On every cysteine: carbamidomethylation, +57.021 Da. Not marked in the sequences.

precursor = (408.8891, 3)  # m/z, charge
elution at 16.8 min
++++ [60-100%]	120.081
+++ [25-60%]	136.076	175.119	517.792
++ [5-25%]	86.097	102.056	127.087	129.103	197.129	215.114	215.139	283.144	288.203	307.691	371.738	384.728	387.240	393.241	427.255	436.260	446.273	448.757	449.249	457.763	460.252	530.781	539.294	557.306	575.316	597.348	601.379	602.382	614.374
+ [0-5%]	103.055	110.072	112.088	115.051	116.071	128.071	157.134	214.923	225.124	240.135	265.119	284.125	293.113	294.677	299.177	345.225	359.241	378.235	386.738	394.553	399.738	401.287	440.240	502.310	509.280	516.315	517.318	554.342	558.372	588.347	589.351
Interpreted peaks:
y1 +R	175.12
y4 +SVR	517.32
y5 +P	614.37
y5^2	307.69
y6^2 +K(+43.01)	393.24
y7^2 +E	457.76
y8^2 +Y	539.29
y5-NH3	597.35
y5-NH3^2	299.18
y6-NH3^2	384.73
y7-H2O^2	448.76
y7-NH3^2	449.25
y8-NH3^2	530.78
a2	283.14
int. YE-CO	265.12
int. YE	293.11
immonium E	102.06
immonium R-NH3	112.09
immonium F	120.08
immonium Y	136.08
Interpretation: FYEK(+43.01)PSVRR
Confidence in the match: 0.55
Also possible: (+43.01)-FYEKPSVRR, 0.30
The site of the modification is ambiguous.
Source protein: Small ribosomal subunit protein bS21 (rpsU, A0A0S4KTV7) | Protein positions: 35-43 | Taxon: Candidatus Nitrospira

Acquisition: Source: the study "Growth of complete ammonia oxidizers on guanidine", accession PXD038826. Species of origin: Candidatus Nitrospira inopinata. The digesting enzyme was trypsin. Note that the data were acquired on Q Exactive HF with HCD fragmentation.